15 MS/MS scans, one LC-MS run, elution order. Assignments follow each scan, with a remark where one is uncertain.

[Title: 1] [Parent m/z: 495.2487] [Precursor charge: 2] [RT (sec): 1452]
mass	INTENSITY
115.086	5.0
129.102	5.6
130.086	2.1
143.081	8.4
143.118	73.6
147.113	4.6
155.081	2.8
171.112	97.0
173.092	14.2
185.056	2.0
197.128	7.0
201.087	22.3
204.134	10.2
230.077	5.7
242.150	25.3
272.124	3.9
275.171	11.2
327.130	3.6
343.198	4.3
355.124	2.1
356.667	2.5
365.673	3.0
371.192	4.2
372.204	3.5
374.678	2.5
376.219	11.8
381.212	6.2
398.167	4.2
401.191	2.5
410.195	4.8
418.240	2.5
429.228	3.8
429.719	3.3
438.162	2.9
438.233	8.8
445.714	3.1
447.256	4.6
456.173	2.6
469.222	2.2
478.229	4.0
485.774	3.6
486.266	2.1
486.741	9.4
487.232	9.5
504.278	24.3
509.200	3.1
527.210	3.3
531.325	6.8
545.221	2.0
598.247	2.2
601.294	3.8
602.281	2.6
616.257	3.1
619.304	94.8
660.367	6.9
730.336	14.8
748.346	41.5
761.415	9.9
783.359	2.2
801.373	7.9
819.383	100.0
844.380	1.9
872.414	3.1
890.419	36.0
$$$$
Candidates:
- VAAEN[+0.9840]GATAGK (0.99)
Ion assignments:
| m/z | ion |
|---|---|
| 147.113 | y1 |
| 204.134 | y2 |
| 275.171 | y3 |
| 376.219 | y4 |
| 447.256 | y5 |
| 504.278 | y6 |
| 619.304 | y7 |
| 748.346 | y8 |
| 374.678 | y8^2 |
| 819.383 | y9 |
| 410.195 | y9^2 |
| 890.419 | y10 |
| 445.714 | y10^2 |
| 171.112 | b2 |
| 242.150 | b3 |
| 371.192 | b4 |
| 129.102 | y1-H2O |
| 130.086 | y1-NH3 |
| 486.266 | y6-H2O |
| 601.294 | y7-H2O |
| 602.281 | y7-NH3 |
| 730.336 | y8-H2O |
| 365.673 | y8-H2O^2 |
| 801.373 | y9-H2O |
| 401.191 | y9-H2O^2 |
| 872.414 | y10-H2O |
| 143.118 | a2 |
| 343.198 | a4 |
| 115.086 | internal AA-CO |
| 143.081 | internal AA |
| 155.081 | internal AT-H2O |
| 173.092 | internal AT |
| 201.087 | internal AE |
| 272.124 | internal AAE |

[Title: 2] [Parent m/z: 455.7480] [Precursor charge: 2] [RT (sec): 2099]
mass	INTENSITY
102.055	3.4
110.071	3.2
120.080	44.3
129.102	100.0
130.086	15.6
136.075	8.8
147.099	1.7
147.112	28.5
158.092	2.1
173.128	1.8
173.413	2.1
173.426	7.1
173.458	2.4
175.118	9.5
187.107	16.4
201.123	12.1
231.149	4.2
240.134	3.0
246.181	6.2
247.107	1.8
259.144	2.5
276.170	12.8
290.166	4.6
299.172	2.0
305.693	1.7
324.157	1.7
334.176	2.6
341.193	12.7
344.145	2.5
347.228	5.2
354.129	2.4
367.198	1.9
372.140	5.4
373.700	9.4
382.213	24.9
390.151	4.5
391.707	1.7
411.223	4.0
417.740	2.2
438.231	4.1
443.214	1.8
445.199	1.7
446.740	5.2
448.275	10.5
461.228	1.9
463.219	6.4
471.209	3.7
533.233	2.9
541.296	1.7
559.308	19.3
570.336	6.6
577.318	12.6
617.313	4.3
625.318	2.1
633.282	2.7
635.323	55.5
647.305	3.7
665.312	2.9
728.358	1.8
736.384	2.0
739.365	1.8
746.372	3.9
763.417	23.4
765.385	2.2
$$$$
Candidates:
- FK[+58.0055]ETTVK (0.35)
Ion assignments:
| m/z | ion |
|---|---|
| 147.112 | y1 |
| 246.181 | y2 |
| 347.228 | y3 |
| 448.275 | y4 |
| 577.318 | y5 |
| 763.417 | y6 |
| 382.213 | y6^2 |
| 334.176 | b2 |
| 463.219 | b3 |
| 665.312 | b5 |
| 129.102 | y1-H2O |
| 130.086 | y1-NH3 |
| 559.308 | y5-H2O |
| 373.700 | y6-NH3^2 |
| 647.305 | b5-H2O |
| 324.157 | b5-H2O^2 |
| 746.372 | b6-H2O |
| 446.740 | p-H2O^2 |
| 173.128 | internal TV-CO |
| 201.123 | internal TV |
| 102.055 | E immonium |
| 120.080 | F immonium |

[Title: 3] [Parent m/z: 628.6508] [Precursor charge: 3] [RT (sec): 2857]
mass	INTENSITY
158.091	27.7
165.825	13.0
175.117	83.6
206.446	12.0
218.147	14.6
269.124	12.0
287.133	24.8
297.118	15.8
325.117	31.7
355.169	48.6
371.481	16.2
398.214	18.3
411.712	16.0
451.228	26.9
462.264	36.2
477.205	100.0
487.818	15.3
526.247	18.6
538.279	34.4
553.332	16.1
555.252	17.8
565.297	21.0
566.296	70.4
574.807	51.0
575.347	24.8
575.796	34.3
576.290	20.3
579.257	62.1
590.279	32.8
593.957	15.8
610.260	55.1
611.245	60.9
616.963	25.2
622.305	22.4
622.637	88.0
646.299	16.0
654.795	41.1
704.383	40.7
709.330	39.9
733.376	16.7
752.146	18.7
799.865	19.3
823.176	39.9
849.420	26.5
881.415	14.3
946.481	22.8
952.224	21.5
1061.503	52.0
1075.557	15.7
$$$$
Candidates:
- NATREHIDNQEITVSR via the M+1 peak (0.99)
Ion assignments:
| m/z | ion |
|---|---|
| 175.117 | y1 |
| 462.264 | y4 |
| 575.347 | y5 |
| 704.383 | y6 |
| 946.481 | y8 |
| 1061.503 | y9 |
| 849.420 | y14^2 |
| 287.133 | b3 |
| 709.330 | b6 |
| 355.169 | b6^2 |
| 411.712 | b7^2 |
| 526.247 | b9^2 |
| 590.279 | b10^2 |
| 654.795 | b11^2 |
| 269.124 | b3-H2O |
| 555.252 | b5-NH3 |
| 158.091 | a2 |
| 622.305 | p-H2O^3 |
| 622.637 | p-NH3^3 |

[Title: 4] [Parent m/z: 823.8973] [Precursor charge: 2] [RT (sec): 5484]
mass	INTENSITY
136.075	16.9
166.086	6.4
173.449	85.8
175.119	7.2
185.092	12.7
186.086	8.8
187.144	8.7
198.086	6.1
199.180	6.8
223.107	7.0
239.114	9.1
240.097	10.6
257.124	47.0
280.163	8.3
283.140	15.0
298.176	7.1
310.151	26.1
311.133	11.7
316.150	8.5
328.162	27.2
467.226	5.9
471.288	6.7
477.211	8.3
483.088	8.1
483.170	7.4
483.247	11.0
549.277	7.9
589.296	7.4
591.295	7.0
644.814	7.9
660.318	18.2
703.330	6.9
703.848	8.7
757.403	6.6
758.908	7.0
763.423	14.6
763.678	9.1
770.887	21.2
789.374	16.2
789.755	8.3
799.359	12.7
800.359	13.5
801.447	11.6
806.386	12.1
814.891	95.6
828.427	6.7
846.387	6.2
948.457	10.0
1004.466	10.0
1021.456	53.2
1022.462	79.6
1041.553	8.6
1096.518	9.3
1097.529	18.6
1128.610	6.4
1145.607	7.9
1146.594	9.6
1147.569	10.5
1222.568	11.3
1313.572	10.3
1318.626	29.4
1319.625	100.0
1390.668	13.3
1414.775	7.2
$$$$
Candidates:
- QGAAPSIPSRDEVDGF via the M+1 peak (0.70)
Ion assignments:
| m/z | ion |
|---|---|
| 166.086 | y1 |
| 223.107 | y2 |
| 1021.456 | y9 |
| 1318.626 | y12 |
| 186.086 | b2 |
| 257.124 | b3 |
| 328.162 | b4 |
| 239.114 | b3-H2O |
| 240.097 | b3-NH3 |
| 310.151 | b4-H2O |
| 311.133 | b4-NH3 |
| 703.330 | b14-H2O^2 |
| 814.891 | p-NH3^2 |
| 280.163 | internal PSI-H2O |
| 298.176 | internal PSI |
| 1022.462 | y9 isotope |
| 1319.625 | y12 isotope |

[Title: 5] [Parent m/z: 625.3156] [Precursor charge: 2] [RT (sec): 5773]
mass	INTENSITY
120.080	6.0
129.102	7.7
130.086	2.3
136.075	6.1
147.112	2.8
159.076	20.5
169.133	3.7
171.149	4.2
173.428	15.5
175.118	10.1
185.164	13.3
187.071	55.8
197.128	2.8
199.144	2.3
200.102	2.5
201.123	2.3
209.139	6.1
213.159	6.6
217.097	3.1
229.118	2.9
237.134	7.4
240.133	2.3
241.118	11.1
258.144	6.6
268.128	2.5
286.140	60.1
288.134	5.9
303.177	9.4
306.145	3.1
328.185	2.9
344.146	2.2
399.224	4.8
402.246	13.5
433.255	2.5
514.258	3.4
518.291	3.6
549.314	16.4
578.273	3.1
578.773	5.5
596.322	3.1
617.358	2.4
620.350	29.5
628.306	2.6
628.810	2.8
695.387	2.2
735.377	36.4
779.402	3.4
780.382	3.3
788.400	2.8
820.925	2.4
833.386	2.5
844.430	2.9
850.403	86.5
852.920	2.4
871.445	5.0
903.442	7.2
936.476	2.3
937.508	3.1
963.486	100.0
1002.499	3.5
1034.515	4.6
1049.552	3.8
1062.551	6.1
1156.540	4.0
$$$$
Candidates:
- DAVLDDAFVQR via the M+1 peak (0.99)
Ion assignments:
| m/z | ion |
|---|---|
| 175.118 | y1 |
| 303.177 | y2 |
| 402.246 | y3 |
| 549.314 | y4 |
| 620.350 | y5 |
| 735.377 | y6 |
| 850.403 | y7 |
| 963.486 | y8 |
| 1062.551 | y9 |
| 187.071 | b2 |
| 286.140 | b3 |
| 399.224 | b4 |
| 833.386 | y7-NH3 |
| 268.128 | b3-H2O |
| 159.076 | a2 |
| 258.144 | a3 |
| 185.164 | internal VL-CO |
| 201.123 | internal LD-CO |
| 213.159 | internal VL |
| 229.118 | internal LD |
| 328.185 | internal VLD |
| 344.146 | internal LDD |
| 120.080 | F immonium |

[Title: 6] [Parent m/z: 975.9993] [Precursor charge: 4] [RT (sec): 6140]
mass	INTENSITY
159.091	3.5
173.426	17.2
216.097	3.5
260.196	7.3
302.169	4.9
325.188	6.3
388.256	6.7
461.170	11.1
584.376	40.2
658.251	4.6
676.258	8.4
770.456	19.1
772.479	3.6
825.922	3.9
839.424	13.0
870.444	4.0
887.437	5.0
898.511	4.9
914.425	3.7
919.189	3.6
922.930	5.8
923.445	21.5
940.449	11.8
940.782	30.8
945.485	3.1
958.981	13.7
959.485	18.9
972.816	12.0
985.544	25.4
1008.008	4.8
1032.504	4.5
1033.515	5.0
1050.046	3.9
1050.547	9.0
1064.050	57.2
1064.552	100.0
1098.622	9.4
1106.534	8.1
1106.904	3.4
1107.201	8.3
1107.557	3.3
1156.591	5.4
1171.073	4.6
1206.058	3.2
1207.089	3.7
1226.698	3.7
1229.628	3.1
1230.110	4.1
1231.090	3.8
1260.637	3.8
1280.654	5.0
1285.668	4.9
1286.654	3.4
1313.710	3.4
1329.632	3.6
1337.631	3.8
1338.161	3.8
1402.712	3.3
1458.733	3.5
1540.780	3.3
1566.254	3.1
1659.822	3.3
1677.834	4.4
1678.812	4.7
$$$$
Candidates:
- SITRPQPSPQSTPYHPAAPIPSM[+15.9949]ESQLSQWPVQIK via the M+1 peak (0.90)
Ion assignments:
| m/z | ion |
|---|---|
| 260.196 | y2 |
| 388.256 | y3 |
| 584.376 | y5 |
| 770.456 | y6 |
| 898.511 | y7 |
| 985.544 | y8 |
| 1098.622 | y9 |
| 1226.698 | y10 |
| 1313.710 | y11 |
| 887.437 | y15^2 |
| 302.169 | b3 |
| 1280.654 | b12 |
| 1540.780 | b14 |
| 1677.834 | b15 |
| 839.424 | b15^2 |
| 958.981 | b18^2 |
| 1064.050 | b20^2 |
| 1229.628 | b23^2 |
| 1337.631 | b25^2 |
| 1659.822 | b15-H2O |
| 325.188 | internal PVQ |
| 461.170 | internal PSM[+15.9949]E |
| 676.258 | internal PSM[+15.9949]ESQ |
| 159.091 | W immonium |
| 959.485 | b18^2 isotope |
| 1064.552 | b20^2 isotope |

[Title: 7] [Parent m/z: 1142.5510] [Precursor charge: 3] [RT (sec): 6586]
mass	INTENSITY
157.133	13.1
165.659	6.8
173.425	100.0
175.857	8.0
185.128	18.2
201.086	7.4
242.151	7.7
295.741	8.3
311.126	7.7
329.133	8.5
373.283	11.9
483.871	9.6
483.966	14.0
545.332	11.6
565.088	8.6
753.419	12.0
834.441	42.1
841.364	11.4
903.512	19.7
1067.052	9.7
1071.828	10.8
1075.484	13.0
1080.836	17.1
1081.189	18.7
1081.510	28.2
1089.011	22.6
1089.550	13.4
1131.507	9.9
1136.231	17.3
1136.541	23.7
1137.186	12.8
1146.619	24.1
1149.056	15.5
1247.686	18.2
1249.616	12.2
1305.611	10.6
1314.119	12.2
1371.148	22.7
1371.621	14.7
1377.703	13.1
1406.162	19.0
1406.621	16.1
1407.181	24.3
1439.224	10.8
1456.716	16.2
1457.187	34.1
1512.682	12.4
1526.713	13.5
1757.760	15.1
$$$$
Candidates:
- ALAEQTADQEAHETFDYKETGSVSTGLGDLLK via the M+1 peak (0.90)
Ion assignments:
| m/z | ion |
|---|---|
| 373.283 | y3 |
| 545.332 | y5 |
| 903.512 | y9 |
| 1146.619 | y12 |
| 1247.686 | y13 |
| 834.441 | y16^2 |
| 1149.056 | y21^2 |
| 1406.162 | y26^2 |
| 1456.716 | y27^2 |
| 1080.836 | y30^3 |
| 185.128 | b2 |
| 1757.760 | b16 |
| 1526.713 | b29^2 |
| 1131.507 | b20-NH3^2 |
| 157.133 | a2 |
| 1136.231 | p-H2O^3 |
| 1136.541 | p-NH3^3 |

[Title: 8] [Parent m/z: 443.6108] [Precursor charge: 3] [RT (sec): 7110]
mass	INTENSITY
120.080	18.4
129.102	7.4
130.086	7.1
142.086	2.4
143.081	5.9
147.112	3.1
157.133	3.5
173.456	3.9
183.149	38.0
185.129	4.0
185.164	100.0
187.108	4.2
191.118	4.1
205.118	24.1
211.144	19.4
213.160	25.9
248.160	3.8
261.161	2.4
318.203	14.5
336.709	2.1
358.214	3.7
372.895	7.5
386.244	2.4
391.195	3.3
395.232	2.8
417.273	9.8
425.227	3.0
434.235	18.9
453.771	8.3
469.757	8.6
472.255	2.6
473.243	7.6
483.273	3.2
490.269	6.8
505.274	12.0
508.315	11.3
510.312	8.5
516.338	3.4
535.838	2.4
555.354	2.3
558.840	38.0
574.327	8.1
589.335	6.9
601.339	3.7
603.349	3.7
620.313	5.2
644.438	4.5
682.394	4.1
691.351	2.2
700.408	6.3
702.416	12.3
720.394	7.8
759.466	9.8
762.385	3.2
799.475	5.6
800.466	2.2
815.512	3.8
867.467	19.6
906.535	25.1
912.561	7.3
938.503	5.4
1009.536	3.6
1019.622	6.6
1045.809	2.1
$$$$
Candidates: unknown

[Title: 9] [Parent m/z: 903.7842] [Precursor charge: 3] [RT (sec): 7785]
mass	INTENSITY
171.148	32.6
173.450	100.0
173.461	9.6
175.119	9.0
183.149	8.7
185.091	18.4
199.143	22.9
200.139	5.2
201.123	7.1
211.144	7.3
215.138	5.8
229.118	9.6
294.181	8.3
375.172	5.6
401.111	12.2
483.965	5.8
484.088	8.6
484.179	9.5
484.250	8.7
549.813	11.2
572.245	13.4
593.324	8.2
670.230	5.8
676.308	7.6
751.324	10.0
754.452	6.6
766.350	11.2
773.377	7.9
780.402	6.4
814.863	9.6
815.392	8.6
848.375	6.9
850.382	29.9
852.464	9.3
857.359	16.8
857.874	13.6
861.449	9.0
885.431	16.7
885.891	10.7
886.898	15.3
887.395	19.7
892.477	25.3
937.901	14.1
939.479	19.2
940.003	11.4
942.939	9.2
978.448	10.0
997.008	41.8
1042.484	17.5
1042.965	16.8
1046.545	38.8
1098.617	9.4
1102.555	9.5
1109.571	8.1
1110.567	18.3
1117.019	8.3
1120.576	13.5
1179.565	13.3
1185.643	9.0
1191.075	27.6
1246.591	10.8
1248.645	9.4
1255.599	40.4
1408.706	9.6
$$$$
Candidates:
- VVEC[+58.0055]QVDSSAEAALKEVPDLTATFK via the M+1 peak (0.90)
Ion assignments:
| m/z | ion |
|---|---|
| 294.181 | y2 |
| 892.477 | y8 |
| 1120.576 | y10 |
| 852.464 | y16^2 |
| 997.008 | y19^2 |
| 1046.545 | y20^2 |
| 1110.567 | y21^2 |
| 1191.075 | y22^2 |
| 1255.599 | y23^2 |
| 199.143 | b2 |
| 1246.591 | y23-H2O^2 |
| 850.382 | b16-H2O^2 |
| 171.148 | a2 |

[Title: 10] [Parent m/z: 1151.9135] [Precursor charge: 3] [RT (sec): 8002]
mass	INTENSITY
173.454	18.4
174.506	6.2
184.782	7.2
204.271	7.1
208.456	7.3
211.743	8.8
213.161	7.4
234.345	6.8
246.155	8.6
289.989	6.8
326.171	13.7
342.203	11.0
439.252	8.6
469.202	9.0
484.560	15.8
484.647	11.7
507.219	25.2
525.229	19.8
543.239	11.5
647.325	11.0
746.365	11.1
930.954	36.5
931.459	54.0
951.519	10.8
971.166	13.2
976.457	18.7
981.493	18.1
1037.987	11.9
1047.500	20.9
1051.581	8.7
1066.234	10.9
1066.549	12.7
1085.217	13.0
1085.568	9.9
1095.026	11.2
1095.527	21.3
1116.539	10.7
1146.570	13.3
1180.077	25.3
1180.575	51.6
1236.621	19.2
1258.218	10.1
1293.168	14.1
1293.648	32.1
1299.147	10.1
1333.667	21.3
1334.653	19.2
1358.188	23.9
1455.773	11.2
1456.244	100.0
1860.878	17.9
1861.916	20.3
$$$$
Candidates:
- EAGPSTPVEILGLNDVPNAGEVFVATENEKEAR via the M+1 peak (0.90)
Ion assignments:
| m/z | ion |
|---|---|
| 246.155 | y2 |
| 746.365 | y6 |
| 976.457 | y8 |
| 1047.500 | y9 |
| 1146.570 | y10 |
| 1293.648 | y11 |
| 647.325 | y11^2 |
| 1860.878 | y17 |
| 930.954 | y17^2 |
| 1037.987 | y19^2 |
| 1095.026 | y20^2 |
| 1180.077 | y22^2 |
| 1236.621 | y23^2 |
| 1293.168 | y24^2 |
| 543.239 | b6 |
| 981.493 | b10 |
| 525.229 | b6-H2O |
| 326.171 | internal PVE |
| 342.203 | internal VEI |
| 439.252 | internal PVEI |
| 469.202 | internal PNAGE |
| 931.459 | y17^2 isotope |
| 1095.527 | y20^2 isotope |
| 1180.575 | y22^2 isotope |

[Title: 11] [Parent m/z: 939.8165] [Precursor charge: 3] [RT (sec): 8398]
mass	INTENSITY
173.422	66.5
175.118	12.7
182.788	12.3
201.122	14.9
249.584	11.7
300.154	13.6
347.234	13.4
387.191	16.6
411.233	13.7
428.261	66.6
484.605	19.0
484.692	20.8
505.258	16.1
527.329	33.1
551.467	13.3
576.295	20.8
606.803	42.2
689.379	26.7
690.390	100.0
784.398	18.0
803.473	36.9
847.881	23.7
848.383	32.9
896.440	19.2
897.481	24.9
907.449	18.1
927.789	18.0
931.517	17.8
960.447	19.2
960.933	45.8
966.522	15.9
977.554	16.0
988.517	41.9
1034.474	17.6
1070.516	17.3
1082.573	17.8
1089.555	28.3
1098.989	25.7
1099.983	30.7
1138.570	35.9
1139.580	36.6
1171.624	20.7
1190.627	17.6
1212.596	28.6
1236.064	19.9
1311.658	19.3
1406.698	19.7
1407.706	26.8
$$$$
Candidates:
- NRLNGQTLAEDVVDTTTGEILAEAGTK via the M+1 peak (0.90)
Ion assignments:
| m/z | ion |
|---|---|
| 505.258 | y5 |
| 576.295 | y6 |
| 689.379 | y7 |
| 931.517 | y9 |
| 988.517 | y10 |
| 1089.555 | y11 |
| 1190.627 | y12 |
| 1406.698 | y14 |
| 784.398 | b7 |
| 897.481 | b8 |
| 1212.596 | b11 |
| 606.803 | b11^2 |
| 1311.658 | b12 |
| 300.154 | internal GEI |
| 1407.706 | y14 isotope |

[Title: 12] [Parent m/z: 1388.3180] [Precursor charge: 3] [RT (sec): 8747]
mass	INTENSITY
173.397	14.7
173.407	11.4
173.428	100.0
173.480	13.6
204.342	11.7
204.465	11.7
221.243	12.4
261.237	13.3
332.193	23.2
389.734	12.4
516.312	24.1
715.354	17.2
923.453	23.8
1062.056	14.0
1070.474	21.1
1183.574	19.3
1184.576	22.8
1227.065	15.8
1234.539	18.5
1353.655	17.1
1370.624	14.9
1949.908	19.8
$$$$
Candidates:
- ISEEAGKPSADVWFGGTTDPYNEAVADGLLM[+15.9949]EYDAINAK via the M+2 peak (0.60)
Ion assignments:
| m/z | ion |
|---|---|
| 332.193 | y3 |
| 516.312 | y5 |
| 923.453 | y8 |
| 1070.474 | y9 |
| 1183.574 | y10 |
| 1353.655 | y12 |
| 715.354 | b7 |
| 1184.576 | b12 |

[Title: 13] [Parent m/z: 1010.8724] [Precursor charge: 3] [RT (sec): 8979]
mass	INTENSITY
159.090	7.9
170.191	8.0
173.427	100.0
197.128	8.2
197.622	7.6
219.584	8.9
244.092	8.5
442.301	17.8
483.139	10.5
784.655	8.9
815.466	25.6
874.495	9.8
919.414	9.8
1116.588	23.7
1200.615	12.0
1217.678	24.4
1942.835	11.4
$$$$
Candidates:
- QLDILAHLDVVPAGEGWVETAPFEPVVK via the M+1 peak (0.60)
Ion assignments:
| m/z | ion |
|---|---|
| 442.301 | y4 |
| 815.466 | y7 |
| 1116.588 | y10 |
| 1217.678 | b11 |
| 244.092 | internal GEG |
| 159.090 | W immonium |

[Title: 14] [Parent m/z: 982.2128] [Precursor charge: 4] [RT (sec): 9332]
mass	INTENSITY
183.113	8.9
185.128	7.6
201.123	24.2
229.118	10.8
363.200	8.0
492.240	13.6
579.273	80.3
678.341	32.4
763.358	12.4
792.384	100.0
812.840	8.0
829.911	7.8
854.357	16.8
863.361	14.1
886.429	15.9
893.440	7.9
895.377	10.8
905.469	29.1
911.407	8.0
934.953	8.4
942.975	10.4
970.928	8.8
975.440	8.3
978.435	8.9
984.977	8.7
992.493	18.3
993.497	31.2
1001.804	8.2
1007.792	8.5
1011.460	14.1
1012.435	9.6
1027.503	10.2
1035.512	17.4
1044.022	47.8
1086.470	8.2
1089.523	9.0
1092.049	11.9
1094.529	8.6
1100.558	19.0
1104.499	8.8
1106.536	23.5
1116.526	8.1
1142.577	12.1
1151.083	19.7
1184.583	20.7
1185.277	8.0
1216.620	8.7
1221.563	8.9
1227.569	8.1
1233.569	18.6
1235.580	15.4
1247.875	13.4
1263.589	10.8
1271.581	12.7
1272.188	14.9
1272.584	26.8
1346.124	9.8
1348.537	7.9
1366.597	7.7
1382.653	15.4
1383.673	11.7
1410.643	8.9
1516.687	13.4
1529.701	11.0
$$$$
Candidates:
- EVFDGKSPDEFDEETLTTINKFFENSLNVSETSR via the M+1 peak (0.99)
Ion assignments:
| m/z | ion |
|---|---|
| 363.200 | y3 |
| 492.240 | y4 |
| 579.273 | y5 |
| 678.341 | y6 |
| 792.384 | y7 |
| 905.469 | y8 |
| 992.493 | y9 |
| 1106.536 | y10 |
| 1235.580 | y11 |
| 1382.653 | y12 |
| 1529.701 | y13 |
| 886.429 | y15^2 |
| 942.975 | y16^2 |
| 993.497 | y17^2 |
| 1044.022 | y18^2 |
| 1100.558 | y19^2 |
| 1151.083 | y20^2 |
| 229.118 | b2 |
| 763.358 | b7 |
| 975.440 | b9 |
| 1104.499 | b10 |
| 1366.597 | b12 |
| 812.840 | b14^2 |
| 863.361 | b15^2 |
| 978.435 | b25^3 |
| 1089.523 | y10-NH3 |
| 984.977 | y17-NH3^2 |
| 1035.512 | y18-NH3^2 |
| 1092.049 | y19-NH3^2 |
| 1142.577 | y20-NH3^2 |
| 1086.470 | b10-H2O |
| 854.357 | b15-H2O^2 |
| 911.407 | b16-NH3^2 |
| 1012.435 | b18-NH3^2 |
| 1263.589 | b22-NH3^2 |
| 201.123 | a2 |

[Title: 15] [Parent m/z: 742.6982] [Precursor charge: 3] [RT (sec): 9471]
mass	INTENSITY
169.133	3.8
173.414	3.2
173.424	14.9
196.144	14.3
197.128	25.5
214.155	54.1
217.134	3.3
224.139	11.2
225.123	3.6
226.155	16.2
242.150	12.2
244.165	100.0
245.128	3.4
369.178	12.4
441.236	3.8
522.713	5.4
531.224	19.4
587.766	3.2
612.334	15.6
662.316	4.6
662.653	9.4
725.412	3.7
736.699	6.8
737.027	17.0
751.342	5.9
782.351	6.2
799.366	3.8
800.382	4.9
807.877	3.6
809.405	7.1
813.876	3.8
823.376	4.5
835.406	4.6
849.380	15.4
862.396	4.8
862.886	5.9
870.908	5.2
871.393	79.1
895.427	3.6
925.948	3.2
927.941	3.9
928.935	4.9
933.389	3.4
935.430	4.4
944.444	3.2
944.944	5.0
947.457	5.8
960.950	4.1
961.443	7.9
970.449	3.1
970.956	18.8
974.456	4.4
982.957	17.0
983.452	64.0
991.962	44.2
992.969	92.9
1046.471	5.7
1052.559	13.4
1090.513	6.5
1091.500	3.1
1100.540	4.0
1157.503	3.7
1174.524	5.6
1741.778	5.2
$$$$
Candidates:
- QLPFFNFEIPTELPGVDPK plus a calcium ion in place of two protons (+37.947 Da), site not determined (0.40)
Ion assignments:
| m/z | ion |
|---|---|
| 244.165 | y2 |
| 612.334 | y6 |
| 725.412 | y7 |
| 1052.559 | y10 |
| 870.908 | y15^2 |
| 944.444 | y16^2 |
| 992.969 | y17^2 |
| 662.316 | y17^3 |
| 242.150 | b2 |
| 1174.524 | b9 |
| 226.155 | y2-H2O |
| 441.236 | y4-NH3 |
| 862.396 | y15-NH3^2 |
| 935.430 | y16-H2O^2 |
| 224.139 | b2-H2O |
| 225.123 | b2-NH3 |
| 1157.503 | b9-NH3 |
| 214.155 | a2 |
| 736.699 | p-H2O^3 |
| 737.027 | p-NH3^3 |
| 217.134 | internal PF-CO |
| 245.128 | internal PF |
| 369.178 | internal PGVD |
| 662.653 | y17^3 isotope |
| 944.944 | y16^2 isotope |

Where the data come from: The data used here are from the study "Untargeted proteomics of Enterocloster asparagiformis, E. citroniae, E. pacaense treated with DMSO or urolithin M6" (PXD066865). The sample: material: cell lysate; treatment: vehicle (DMSO); time: 4 h. Digestion was done with trypsin. Note that the instrument was Orbitrap Fusion.